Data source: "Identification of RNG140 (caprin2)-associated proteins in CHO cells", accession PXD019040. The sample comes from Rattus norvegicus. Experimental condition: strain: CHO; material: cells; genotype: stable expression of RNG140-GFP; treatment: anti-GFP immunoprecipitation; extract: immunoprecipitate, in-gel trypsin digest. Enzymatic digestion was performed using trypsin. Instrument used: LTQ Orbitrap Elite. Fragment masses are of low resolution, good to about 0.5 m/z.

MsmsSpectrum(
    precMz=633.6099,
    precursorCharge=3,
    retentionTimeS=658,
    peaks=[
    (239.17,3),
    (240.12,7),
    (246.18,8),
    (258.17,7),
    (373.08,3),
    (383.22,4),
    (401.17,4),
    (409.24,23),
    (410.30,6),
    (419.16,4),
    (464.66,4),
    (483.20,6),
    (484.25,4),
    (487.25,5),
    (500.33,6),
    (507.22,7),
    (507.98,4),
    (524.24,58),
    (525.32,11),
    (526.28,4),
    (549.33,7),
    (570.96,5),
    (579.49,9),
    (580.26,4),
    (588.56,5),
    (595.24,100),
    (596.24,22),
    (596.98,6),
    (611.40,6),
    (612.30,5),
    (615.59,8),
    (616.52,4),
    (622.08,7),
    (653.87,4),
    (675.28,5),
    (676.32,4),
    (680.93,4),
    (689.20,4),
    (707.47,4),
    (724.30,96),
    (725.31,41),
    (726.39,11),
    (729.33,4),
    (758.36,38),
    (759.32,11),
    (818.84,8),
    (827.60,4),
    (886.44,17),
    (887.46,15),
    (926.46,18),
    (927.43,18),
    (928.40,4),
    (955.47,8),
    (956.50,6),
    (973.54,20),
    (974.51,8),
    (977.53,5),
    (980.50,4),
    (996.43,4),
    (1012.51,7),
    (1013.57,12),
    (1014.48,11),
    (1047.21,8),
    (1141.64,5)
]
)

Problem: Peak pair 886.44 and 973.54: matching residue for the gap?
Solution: With a residue mass of 87.03, serine (S) matches the gap of 87.10.

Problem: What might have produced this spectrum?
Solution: {"KQENEEQSW[+15.9949]EADYAR": "90%"}

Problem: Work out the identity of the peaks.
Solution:
  246.18 y(2)
  409.24 y(3)
  524.24 y(4)
  595.24 y(5)
  724.30 y(6)
  926.46 y(7)
  1013.57 y(8)
  1141.64 y(9)
  500.33 b(4)
  758.36 b(6)
  886.44 b(7)
  973.54 b(8)
  487.25 b(8)(2+)
  827.60 b(13)(2+)
  996.43 y(8)-NH3
  239.17 b(2)-H2O
  240.12 b(2)-NH3
  483.20 b(4)-NH3
  611.40 b(5)-H2O
  955.47 b(8)-H2O
  579.49 b(9)-H2O(2+)
  410.30 y(3) M+1
  525.32 y(4) M+1
  596.24 y(5) M+1
  725.31 y(6) M+1
  759.32 b(6) M+1
  956.50 b(8)-H2O M+1
  974.51 b(8) M+1

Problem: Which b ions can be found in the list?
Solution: b4, b6, b7, b8 and b13.

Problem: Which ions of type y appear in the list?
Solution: y2, y3, y4, y5, y6, y7, y8 and y9.